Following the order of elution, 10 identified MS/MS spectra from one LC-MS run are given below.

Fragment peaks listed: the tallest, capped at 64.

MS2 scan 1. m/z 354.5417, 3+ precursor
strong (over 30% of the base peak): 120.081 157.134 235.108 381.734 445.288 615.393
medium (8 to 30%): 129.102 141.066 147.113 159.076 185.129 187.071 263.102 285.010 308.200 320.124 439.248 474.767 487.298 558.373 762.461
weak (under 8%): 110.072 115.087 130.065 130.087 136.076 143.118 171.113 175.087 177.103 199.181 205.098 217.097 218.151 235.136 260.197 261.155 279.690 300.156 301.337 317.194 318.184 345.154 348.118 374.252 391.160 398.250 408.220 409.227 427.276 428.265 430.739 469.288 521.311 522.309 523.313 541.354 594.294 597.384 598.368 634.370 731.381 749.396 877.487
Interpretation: LADFGLARAK
Confidence in the match: 99%
Not ruled out: none found
Peak identities: 615.39 [y6], 120.08 [imm. F], 235.11 [DF-CO internal], 157.13 [a2], 445.29 [y4], 381.73 [y7++], 558.37 [y5], 762.46 [y7], 185.13 [b2], 439.25 [y8++], 129.10 [y1-H2O], 320.12 [DFG internal], 187.07 [AD internal], 308.20 [y6++], 474.77 [y9++], 263.10 [DF internal], 147.11 [y1], 159.08 [AD-CO internal], 205.10 [FG internal], 130.09 [y1-NH3], 598.37 [y6-NH3], 877.49 [y8], 279.69 [y5++], 374.25 [y3], 143.12 [GL-CO internal], 428.27 [y4-NH3], 391.16 [ADFG internal], 177.10 [FG-CO internal], 398.25 [GLAR internal], 427.28 [y4-H2O], 171.11 [GL internal], 218.15 [y2], 430.74 [y8-NH3++], 318.18 [FGL internal], 300.16 [b3]

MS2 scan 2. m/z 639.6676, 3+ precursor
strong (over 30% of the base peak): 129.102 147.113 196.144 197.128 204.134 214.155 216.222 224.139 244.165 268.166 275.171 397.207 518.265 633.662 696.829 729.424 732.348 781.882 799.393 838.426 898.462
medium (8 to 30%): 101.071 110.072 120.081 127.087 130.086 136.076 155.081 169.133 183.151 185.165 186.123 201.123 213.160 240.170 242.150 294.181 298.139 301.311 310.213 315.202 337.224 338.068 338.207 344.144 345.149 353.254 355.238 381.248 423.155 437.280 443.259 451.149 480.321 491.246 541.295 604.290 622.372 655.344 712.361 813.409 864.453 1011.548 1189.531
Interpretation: QLIVANAGDSRCVVSEAGK
Confidence in the match: 99%
Not ruled out: none found
Peak identities: 732.35 [y15++], 781.88 [y16++], 214.16 [a2], 633.66 [precursor-H2O+++], 838.43 [y17++], 129.10 [y1-H2O], 518.27 [y10++], 696.83 [y14++], 147.11 [y1], 204.13 [y2], 224.14 [b2-H2O], 275.17 [y3], 242.15 [b2], 185.17 [IV-CO internal], 338.21 [b3-NH3], 130.09 [y1-NH3], 337.22 [b3-H2O], 491.25 [y5], 213.16 [IV internal], 604.29 [y12++], 864.45 [b9-H2O], 101.07 [a1], 186.12 [y2-H2O], 437.28 [b4-NH3]

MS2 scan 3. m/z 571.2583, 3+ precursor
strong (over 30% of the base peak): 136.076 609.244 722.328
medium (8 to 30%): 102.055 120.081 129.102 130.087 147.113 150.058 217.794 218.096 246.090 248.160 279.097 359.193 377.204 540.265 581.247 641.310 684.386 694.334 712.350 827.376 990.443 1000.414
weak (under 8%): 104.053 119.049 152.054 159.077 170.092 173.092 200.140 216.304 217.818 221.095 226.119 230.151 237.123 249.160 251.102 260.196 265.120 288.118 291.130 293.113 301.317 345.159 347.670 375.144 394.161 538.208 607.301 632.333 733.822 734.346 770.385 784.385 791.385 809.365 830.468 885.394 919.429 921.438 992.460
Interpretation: DCRYALYDATYETK
Confidence in the match: 99%
Not ruled out: none found
Peak identities: 136.08 [imm. Y], 722.33 [b6], 609.24 [b5], 827.38 [y7], 248.16 [y2], 694.33 [y6-H2O], 712.35 [y6], 641.31 [y5], 147.11 [y1], 540.27 [y4], 129.10 [y1-H2O], 1000.41 [b8], 279.10 [YD internal], 359.19 [y3-H2O], 130.09 [y1-NH3], 581.25 [a5], 102.06 [imm. E], 990.44 [y8], 377.20 [y3], 885.39 [b7], 347.67 [y6-H2O++], 375.14 [b3], 809.37 [y7-H2O], 265.12 [TY internal], 293.11 [YE internal], 237.12 [TY-CO internal], 251.10 [YD-CO internal], 288.12 [DAT internal], 394.16 [TYE internal], 538.21 [b4], 230.15 [y2-H2O], 173.09 [AT internal]

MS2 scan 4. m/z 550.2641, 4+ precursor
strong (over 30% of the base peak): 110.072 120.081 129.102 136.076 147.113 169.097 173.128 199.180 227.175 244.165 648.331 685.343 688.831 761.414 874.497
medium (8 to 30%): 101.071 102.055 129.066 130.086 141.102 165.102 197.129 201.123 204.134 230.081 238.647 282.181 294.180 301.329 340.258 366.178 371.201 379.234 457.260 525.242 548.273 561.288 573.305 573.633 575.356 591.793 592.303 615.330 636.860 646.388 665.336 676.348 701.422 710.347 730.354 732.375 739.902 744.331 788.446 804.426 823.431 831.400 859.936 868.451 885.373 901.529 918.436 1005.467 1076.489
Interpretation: DLHESSFSLSGSQIDDHVPK
Confidence in the match: 90%
Not ruled out: none found
Peak identities: 120.08 [imm. F], 110.07 [imm. H], 147.11 [y1], 129.10 [y1-H2O], 648.33 [y12++], 244.17 [y2], 201.12 [a2], 130.09 [y1-NH3], 591.79 [y11++], 101.07 [imm. Q], 885.37 [b8-H2O], 102.06 [imm. E], 710.35 [y6], 823.43 [y7], 548.27 [y10++], 366.18 [b3]

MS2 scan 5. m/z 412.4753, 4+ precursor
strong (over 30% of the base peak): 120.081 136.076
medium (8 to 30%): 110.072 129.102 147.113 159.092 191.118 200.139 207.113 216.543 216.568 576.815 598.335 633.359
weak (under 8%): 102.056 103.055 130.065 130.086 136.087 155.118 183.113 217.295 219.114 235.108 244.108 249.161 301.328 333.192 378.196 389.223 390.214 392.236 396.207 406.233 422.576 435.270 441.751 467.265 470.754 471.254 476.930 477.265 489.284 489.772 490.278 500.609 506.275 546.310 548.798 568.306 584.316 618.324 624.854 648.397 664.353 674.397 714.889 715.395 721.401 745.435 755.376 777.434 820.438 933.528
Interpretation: FAYLGRLAHEVGWK
Confidence in the match: 99%
Not ruled out: none found
Peak identities: 120.08 [imm. F], 136.08 [imm. Y], 633.36 [y11++], 207.11 [AY-CO internal], 576.82 [y10++], 191.12 [a2], 159.09 [imm. W], 147.11 [y1], 129.10 [y1-H2O], 110.07 [imm. H], 390.21 [y3], 130.09 [y1-NH3], 489.28 [y4], 477.27 [y12+++ iso1], 476.93 [y12+++], 715.40 [y12++ iso1], 333.19 [y2], 618.32 [y5], 235.11 [AY internal], 714.89 [y12++], 219.11 [b2], 500.61 [y13+++], 490.28 [YLGR internal], 506.28 [b9-H2O++], 378.20 [y6++], 755.38 [y6], 422.58 [y11+++], 102.06 [imm. E], 244.11 [GW internal], 568.31 [y10-NH3++]

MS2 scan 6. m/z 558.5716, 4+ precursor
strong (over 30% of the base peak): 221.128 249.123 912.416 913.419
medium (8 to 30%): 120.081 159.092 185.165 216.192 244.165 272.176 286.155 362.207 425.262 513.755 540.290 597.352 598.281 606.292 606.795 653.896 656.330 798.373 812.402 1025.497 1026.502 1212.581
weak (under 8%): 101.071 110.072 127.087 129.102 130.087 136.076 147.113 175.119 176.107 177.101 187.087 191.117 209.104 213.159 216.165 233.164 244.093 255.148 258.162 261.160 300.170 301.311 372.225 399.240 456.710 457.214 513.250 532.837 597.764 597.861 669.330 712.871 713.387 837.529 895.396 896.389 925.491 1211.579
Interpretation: AFAHITGGGLLENIPRVLPQK
Confidence in the match: 90%
Not ruled out: none found
Peak identities: 120.08 [imm. F], 653.90 [y11++], 812.40 [b9], 540.29 [b5], 597.35 [y10++], 147.11 [y1], 372.23 [y3], 837.53 [y7], 129.10 [y1-H2O], 101.07 [imm. Q], 130.09 [y1-NH3], 532.84 [y9++], 110.07 [imm. H], 191.12 [a2], 925.49 [b10]
Likely interfering peptide: TFLVWINEEDHLR/3 at m/z 557.95, with 175.12 [y1], 249.12 [b2], 362.21 [b3], 425.26 [y3], 669.33 [y5], 798.37 [y6], 912.42 [y7], 1025.50 [y8], 1211.58 [y9]

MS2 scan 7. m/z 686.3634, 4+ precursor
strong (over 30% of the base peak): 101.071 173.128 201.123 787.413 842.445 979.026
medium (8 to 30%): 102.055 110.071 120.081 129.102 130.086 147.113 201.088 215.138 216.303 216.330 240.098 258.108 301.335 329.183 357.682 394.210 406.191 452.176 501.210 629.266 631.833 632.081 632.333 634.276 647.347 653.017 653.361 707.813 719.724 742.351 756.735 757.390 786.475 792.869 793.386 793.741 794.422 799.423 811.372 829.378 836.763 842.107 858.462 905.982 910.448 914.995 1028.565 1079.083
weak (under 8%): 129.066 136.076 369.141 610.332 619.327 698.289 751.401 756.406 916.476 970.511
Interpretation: SLQEQTVQLQSELSRLRQDLQDK
Confidence in the match: 90%
Not ruled out: none found
Peak identities: 173.13 [a2], 979.03 [y16++], 101.07 [imm. Q], 201.12 [b2], 147.11 [y1], 915.00 [y15++], 1079.08 [y18++], 102.06 [imm. E], 129.10 [y1-H2O], 1028.57 [y17++], 653.02 [y16+++], 794.42 [y13++], 905.98 [y15-H2O++], 130.09 [y1-NH3], 719.72 [y18+++], 858.46 [y14++], 329.18 [b3], 970.51 [y16-NH3++], 610.33 [y15+++]

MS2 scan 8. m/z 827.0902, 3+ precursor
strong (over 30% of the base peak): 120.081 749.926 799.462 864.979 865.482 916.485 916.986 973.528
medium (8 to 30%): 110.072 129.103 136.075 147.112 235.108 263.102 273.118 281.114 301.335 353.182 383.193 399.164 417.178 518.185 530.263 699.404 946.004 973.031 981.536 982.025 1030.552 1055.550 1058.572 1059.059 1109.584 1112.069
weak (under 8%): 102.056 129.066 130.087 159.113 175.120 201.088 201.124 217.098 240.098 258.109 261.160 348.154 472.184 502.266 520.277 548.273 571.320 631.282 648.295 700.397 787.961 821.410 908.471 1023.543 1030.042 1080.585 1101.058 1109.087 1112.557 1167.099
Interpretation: FDTGNLCMVTGGANLGRIGVITNR
Confidence in the match: 90%
Not ruled out: none found
Peak identities: 916.99 [y18++ iso1], 916.49 [y18++], 749.93 [y15++], 865.48 [y17++ iso1], 120.08 [imm. F], 973.53 [y19++ iso1], 864.98 [y17++], 799.46 [y16++], 973.03 [y19++], 699.40 [y14++], 1030.55 [y20++ iso1], 1109.58 [y22++ iso1], 263.10 [b2], 273.12 [TGN internal], 1058.57 [y21++], 235.11 [a2], 518.19 [b5-NH3], 1109.09 [y22++], 821.41 [precursor-NH3+++], 1030.04 [y20++], 631.28 [b6-NH3], 175.12 [y1], 648.30 [b6]

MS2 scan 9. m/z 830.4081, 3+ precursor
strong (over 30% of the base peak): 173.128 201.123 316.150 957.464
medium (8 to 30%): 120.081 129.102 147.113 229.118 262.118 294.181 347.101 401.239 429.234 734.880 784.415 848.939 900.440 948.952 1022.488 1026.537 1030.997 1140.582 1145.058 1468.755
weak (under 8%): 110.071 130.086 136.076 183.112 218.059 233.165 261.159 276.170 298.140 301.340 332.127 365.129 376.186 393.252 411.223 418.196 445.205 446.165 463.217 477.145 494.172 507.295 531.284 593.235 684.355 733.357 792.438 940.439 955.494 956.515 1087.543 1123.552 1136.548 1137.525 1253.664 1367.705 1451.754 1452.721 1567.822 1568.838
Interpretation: SLDLFNCEVTNLNAYRENVFK
Confidence in the match: 99%
Not ruled out: none found
Peak identities: 316.15 [b3], 173.13 [a2], 201.12 [b2], 957.46 [y16++], 1031.00 [y17++], 120.08 [imm. F], 294.18 [y2], 900.44 [y15++], 1140.58 [y9], 229.12 [LD internal], 1468.76 [y12], 147.11 [y1], 734.88 [y12++], 347.10 [NCE internal], 784.42 [y13++], 129.10 [y1-H2O], 1145.06 [y19++], 429.23 [b4], 1022.49 [y17-NH3++], 848.94 [y14++], 948.95 [y16-NH3++], 401.24 [a4], 262.12 [FN internal], 1026.54 [y8], 218.06 [NC internal], 1253.66 [y10], 1367.71 [y11], 1087.54 [y18++], 955.49 [y7], 130.09 [y1-NH3], 136.08 [imm. Y], 233.17 [LF-CO internal], 494.17 [FNCE internal], 792.44 [y6], 376.19 [DLF internal], 1568.84 [y13 iso1], 298.14 [b3-H2O], 1136.55 [y19-NH3++], 507.30 [y4], 261.16 [LF internal], 365.13 [FNC internal], 1567.82 [y13], 1123.55 [y9-NH3], 393.25 [y3], 332.13 [CEV internal], 684.36 [y11++], 276.17 [y2-H2O], 411.22 [b4-H2O], 183.11 [b2-H2O]

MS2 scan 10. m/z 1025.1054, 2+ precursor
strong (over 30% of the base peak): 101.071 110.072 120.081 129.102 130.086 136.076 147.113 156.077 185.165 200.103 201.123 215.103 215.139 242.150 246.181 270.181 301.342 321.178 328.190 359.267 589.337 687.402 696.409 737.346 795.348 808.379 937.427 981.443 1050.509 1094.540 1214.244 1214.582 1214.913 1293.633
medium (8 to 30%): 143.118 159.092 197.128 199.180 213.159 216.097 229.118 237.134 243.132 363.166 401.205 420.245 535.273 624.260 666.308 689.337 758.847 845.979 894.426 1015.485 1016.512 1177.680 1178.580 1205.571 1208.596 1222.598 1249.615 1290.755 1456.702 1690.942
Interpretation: ILENLRGGPNIITLADIVK
Confidence in the match: 90%
Not ruled out: none found
Peak identities: 147.11 [y1], 129.10 [y1-H2O], 130.09 [y1-NH3], 589.34 [b11++], 246.18 [y2], 687.40 [b13-H2O++], 359.27 [y3], 696.41 [b13++], 1690.94 [b16], 1290.76 [b12], 1177.68 [b11], 845.98 [b16++], 199.18 [a2]

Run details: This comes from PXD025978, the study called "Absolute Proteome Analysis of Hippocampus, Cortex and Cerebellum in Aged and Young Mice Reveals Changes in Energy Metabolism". The sample derives from Mus musculus. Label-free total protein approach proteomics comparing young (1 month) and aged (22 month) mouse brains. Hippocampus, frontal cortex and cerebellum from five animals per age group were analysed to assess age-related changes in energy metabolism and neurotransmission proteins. Experimental condition: strain: C57BL/10J; extract: SDS lysate, MED FASP LysC and trypsin digest. Digested with trypsin. Run on Q Exactive HF, fragmented with HCD.